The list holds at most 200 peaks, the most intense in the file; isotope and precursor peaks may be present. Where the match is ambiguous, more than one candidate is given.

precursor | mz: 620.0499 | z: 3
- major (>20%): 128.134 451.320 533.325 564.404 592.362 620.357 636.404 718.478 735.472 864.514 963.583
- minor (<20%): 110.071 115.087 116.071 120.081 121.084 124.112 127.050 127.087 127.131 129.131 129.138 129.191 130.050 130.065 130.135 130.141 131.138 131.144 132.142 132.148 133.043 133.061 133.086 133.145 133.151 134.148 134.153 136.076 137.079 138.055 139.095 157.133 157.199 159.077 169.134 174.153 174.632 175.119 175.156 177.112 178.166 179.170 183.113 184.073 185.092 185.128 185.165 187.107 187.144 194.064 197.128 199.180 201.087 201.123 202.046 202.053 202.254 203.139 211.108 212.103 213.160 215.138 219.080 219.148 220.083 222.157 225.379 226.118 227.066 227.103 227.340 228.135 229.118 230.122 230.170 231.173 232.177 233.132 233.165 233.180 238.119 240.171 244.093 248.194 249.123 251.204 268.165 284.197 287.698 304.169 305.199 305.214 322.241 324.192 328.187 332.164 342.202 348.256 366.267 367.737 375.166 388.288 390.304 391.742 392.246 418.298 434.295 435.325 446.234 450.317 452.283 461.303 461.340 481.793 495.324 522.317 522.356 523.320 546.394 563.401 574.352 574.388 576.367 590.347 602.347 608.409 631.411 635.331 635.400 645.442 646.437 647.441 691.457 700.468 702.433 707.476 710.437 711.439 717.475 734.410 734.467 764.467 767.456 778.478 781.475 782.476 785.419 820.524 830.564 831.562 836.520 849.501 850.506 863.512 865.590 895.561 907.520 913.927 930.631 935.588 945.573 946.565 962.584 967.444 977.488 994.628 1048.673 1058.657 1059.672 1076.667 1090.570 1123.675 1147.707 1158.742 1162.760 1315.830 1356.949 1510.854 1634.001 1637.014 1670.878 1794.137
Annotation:
ion	m/z
y1+ +K[+304.2071]	451.320
y2+ +I	564.404
y3+ +M[+15.9949]	711.439
y4+ +A	782.476
y4++	391.742
y5+ +I	895.561
y6+ +V	994.628
y7+ +E	1123.675
b1+ +[+304.2071]-F	452.283
b2+ +A	523.320
b3+ +L	636.404
b4+ +V	735.472
b5+ +E	864.514
b6+ +V	963.583
b7+ +I	1076.667
b8+ +A	1147.707
y1-NH3+	434.295
y2-H2O+	546.394
y3-CH4SO+	647.441
y4-CH4SO+	718.478
y4-H2O+	764.467
y5-CH4SO+	831.562
y6-CH4SO+	930.631
y7-CH4SO+	1059.672
y8-CH4SO+	1158.742
b6-H2O+	945.573
b7-H2O+	1058.657
a2+	495.324
a3+	608.409
a4+	707.476
a5+	836.520
a6+	935.588
a7+	1048.673
AL-CO internal	157.133
AL internal	185.128
LV-CO internal	185.165
VE-CO internal	201.123
VE-H2O internal	211.108
LV internal	213.160
AM[+15.9949] internal	219.080
VE internal	229.118
ALV internal	284.197
LVE-H2O internal	324.192
VEV internal	328.187
IAM[+15.9949] internal	332.164
LVE internal	342.202
F immonium	120.081
cleaved tag	305.214
reporter ion	127.131
reporter ion	128.134
reporter ion	129.131
reporter ion	129.138
reporter ion	130.135
reporter ion	130.141
reporter ion	131.138
reporter ion	131.144
reporter ion	132.142
reporter ion	132.148
reporter ion	133.145
reporter ion	133.151
reporter ion	134.148
reporter ion	134.153
F immonium isotope	121.084
AM[+15.9949] internal isotope	220.083
VE internal isotope	230.122
Plausible peptides: {"[+304.2071]-FALVEVIAM[+15.9949]IK[+304.2071]": "confident, 99%"}
Modified residues: a TMTpro tag on the N-terminus, oxidation on M9 and a TMTpro tag on K11
Formula: C75[13C]14H150N14[15N]4O21S
Calculated mass: 1857.1295 Da
Precursor error: -0.9 ppm
Share of listed intensity explained: 70%
Observed mass: 1857.128 Da
Order not shown by the fragments: none

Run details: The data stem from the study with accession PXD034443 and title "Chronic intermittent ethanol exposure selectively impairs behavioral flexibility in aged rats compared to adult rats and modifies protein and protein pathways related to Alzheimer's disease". The origin of the sample is Rattus norvegicus. Recorded for this sample: material: hippocampus; time: aged (70 weeks old at start); tmt mix: ethanol gavage and water gavage rats; fraction: 1. The protease here was trypsin. The measurements were made on Q Exactive HF.